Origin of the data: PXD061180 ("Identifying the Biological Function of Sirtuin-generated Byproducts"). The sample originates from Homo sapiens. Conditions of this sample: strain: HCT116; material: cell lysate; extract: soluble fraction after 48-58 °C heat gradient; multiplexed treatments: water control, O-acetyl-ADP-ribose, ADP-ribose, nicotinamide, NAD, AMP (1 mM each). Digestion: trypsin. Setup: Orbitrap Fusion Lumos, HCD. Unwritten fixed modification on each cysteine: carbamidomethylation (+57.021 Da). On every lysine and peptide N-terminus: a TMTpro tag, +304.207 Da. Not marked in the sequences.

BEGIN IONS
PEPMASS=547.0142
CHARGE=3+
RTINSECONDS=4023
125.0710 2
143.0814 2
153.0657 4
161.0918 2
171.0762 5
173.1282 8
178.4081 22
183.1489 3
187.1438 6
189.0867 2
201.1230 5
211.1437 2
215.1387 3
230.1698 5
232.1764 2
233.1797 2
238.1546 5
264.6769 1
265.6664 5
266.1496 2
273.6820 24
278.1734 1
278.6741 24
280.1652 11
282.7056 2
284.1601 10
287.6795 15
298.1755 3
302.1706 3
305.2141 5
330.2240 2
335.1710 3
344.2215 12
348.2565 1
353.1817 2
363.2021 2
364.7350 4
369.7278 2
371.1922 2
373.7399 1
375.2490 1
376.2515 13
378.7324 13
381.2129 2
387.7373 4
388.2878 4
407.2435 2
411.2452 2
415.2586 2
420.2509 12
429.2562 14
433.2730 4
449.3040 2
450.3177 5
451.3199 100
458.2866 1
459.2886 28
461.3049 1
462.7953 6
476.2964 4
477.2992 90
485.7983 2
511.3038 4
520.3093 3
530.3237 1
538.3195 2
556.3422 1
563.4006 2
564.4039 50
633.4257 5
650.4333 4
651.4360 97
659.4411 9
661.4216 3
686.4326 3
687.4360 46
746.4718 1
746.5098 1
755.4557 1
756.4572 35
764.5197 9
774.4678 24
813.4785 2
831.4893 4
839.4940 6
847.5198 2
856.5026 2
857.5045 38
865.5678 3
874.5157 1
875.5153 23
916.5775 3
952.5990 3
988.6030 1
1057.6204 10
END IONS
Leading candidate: ATPLSTLSLK [0.99]
Modified residues: only the fixed ones; Formula: C62[13C]14H133N13[15N]4O21; Mass error: -0.3 ppm; Bonds covered: 8 of 9; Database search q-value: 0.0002; Observed mass: 1638.021 Da; Termini: one end was not made by the enzyme; Order not shown by the fragments: P3-L4
Fragment assignments:
mz,ion
451.3199,y1
564.4039,y2
282.7056,y2 2+
651.4360,y3
764.5197,y4
865.5678,y5
952.5990,y6
376.2515,b1
477.2992,b2
687.4360,b4
774.4678,b5
875.5153,b6
988.6030,b7
633.4257,y3-H2O
746.5098,y4-H2O
459.2886,b2-H2O
556.3422,b3-H2O
756.4572,b5-H2O
857.5045,b6-H2O
1057.6204,b8-H2O
348.2565,a1
449.3040,a2
659.4411,a4
746.4718,a5
847.5198,a6
161.0918,int. ST-CO
171.0762,int. ST-H2O
173.1282,int. LS-CO
183.1489,int. PL-CO
187.1438,int. TL-CO
189.0867,int. ST
201.1230,int. LS
211.1437,int. PL
215.1387,int. TL
280.1652,int. PLS-H2O
284.1601,int. LST-H2O
298.1755,int. PLS
302.1706,int. LST
305.2141,tag ion